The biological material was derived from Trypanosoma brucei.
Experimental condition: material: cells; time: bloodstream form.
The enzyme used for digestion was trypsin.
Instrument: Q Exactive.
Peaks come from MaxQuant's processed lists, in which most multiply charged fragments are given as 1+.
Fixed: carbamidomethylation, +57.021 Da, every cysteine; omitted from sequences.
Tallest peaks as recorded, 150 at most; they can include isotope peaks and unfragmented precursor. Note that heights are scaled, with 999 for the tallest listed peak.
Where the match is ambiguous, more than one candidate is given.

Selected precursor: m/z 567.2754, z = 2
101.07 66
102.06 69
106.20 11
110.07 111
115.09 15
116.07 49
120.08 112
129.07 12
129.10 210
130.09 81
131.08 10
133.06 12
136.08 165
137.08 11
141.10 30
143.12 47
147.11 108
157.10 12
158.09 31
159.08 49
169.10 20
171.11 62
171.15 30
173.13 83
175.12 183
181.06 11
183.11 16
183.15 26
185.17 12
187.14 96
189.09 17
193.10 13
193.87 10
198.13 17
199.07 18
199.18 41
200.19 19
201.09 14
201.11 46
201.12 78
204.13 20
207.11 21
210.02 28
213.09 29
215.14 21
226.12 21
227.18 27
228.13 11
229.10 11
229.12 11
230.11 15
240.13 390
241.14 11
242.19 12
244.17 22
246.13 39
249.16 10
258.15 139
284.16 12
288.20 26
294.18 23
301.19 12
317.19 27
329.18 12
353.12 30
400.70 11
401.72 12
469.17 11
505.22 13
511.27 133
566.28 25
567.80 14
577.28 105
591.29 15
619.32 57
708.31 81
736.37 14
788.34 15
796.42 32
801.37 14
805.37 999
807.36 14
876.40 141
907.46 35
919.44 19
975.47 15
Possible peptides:
1. GTVAPMMEAAR (99%)
Molecular formula: C46H80N14O15S2
Calculated monoisotopic mass: 1132.5369 Da
Error: -0.6 ppm
Cleavages seen: 7 of 10
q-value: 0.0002
Protein: 1-acyl-sn-glycerol-3-phosphate acyltransferase protein, putative (Tb11.01.6800, Q381S0)
Precursor neutral mass: 1132.536 Da
Annotation: y7 (805.37), b3-H2O (240.13), y1 (175.12), y8 (876.40), b3 (258.15), y5 (577.28), int TV-CO (173.13), y6 (708.31), int TV (201.12), Imm-E (102.06), int VA (171.11), b2 (159.08), int VA-CO (143.12), int PM-CO (201.11), y1-NH3 (158.09), int AP-CO (141.10), y3 (317.19), int AP (169.10), int TV-H2O (183.11), y7-NH3 (788.34), y9 (975.47), int EA (201.09), b4 (329.18), a4 (301.19), int PM (229.10), b3-H2O 13C (241.14), a2 (131.08)